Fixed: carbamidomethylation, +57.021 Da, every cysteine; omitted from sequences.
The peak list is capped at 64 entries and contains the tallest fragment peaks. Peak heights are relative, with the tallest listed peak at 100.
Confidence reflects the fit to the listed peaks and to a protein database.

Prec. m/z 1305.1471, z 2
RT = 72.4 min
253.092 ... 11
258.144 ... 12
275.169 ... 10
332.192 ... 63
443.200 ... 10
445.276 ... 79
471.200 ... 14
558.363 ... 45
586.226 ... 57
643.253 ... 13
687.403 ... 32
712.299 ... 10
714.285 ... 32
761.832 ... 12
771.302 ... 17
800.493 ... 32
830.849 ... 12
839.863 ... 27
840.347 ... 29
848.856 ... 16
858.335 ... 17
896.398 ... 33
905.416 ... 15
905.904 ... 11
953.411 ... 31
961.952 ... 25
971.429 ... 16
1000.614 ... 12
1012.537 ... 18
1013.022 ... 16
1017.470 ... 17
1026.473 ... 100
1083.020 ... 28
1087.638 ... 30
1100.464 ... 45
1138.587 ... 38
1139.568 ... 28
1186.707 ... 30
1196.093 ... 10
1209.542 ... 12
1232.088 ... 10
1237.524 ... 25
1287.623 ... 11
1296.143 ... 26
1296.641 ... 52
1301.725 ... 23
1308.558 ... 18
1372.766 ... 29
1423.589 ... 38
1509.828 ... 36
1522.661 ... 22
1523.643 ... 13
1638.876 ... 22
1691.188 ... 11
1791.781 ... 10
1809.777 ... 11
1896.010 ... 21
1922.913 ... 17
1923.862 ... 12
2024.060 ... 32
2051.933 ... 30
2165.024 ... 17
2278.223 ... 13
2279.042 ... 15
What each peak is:
| m/z | ion |
|---|---|
| 1026.473 | b20(2+) |
| 445.276 | y4 |
| 332.192 | y3 |
| 586.226 | b5 |
| 1296.641 | parent-NH3(2+) |
| 1100.464 | b11 |
| 558.363 | y5 |
| 1423.589 | b14 |
| 1138.587 | y22(2+) |
| 1509.828 | y14 |
| 896.398 | b18-H2O(2+) |
| 687.403 | y6 |
| 800.493 | y7 |
| 2024.060 | y20 |
| 714.285 | b7 |
| 953.411 | b10-H2O |
| 2051.933 | b20 |
| 1087.638 | y10 |
| 1186.707 | y11 |
| 1372.766 | y13 |
| 1083.020 | b21(2+) |
| 1139.568 | b22(2+) |
| 839.863 | b17-H2O(2+) |
| 1296.143 | parent-H2O(2+) |
| 1237.524 | b12 |
| 961.952 | b19(2+) |
| 1301.725 | y12 |
| 1638.876 | y15 |
| 1522.661 | b15 |
| 1896.010 | y18 |
| 1012.537 | y20(2+) |
| 1308.558 | b13 |
| 2165.024 | b21 |
| 1017.470 | b20-H2O(2+) |
| 858.335 | b9 |
| 771.302 | b8 |
| 1922.913 | b19 |
| 971.429 | b10 |
| 848.856 | b17(2+) |
| 905.416 | b18(2+) |
| 471.200 | b4 |
| 643.253 | b6 |
| 761.832 | b15(2+) |
| 1000.614 | y9 |
| 258.144 | y2-NH3 |
| 253.092 | DH internal |
| 1809.777 | b18 |
| 1791.781 | b18-H2O |
| 275.169 | y2 |
| 1196.093 | y23(2+) |
| 1232.088 | b24(2+) |
| 712.299 | b14(2+) |
Sequence: AFDHDGAGSIEHADVSSILEILGQK
Assignment confidence: 99%
Formula: C113H177N31O40
Monoisotopic mass: 2608.2769 Da
Backbone bonds with an ion: 23 of 24
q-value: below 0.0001
Source protein: RH03361p (TpnC4, Q8SZM6)

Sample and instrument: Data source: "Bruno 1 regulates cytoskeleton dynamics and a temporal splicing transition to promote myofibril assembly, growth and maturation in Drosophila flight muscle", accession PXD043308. Sample species: Drosophila melanogaster. The sample: material: flight muscle. The peptides come from proteins digested with trypsin. Measured on Q Exactive HF (HCD).